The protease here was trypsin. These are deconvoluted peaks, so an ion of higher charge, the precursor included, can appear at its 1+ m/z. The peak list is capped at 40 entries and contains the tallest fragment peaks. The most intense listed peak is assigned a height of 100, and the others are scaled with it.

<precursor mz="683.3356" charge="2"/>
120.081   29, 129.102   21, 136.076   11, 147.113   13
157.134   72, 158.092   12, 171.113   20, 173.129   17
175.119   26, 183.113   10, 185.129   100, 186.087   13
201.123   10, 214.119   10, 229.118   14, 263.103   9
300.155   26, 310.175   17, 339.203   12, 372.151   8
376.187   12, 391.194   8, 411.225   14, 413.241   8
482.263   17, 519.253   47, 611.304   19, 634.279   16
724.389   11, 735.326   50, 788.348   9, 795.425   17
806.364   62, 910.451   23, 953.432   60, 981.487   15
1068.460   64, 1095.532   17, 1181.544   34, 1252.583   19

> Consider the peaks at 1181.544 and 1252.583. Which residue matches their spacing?
The residue mass of alanine (A) is 71.037, which matches the gap of 71.039.

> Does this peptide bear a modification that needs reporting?
None.

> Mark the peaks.
y1 = 175.119; y3 = 391.194; y4 = 519.253; y5 = 634.279; y6 = 735.326; y7 = 806.364; y8 = 953.432; y9 = 1068.460; y10 = 1181.544; y11 = 1252.583; b2 = 185.129; b4 = 413.241; y1-NH3 = 158.092; y7-H2O = 788.348; a2 = 157.134; int(LD-CO) = 201.123; int(LD) = 229.118; int(DF) = 263.103; int(ALD) = 300.155; int(LDF) = 376.187; immonium F = 120.081

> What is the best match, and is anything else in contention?
IALDFATDQSER 0.99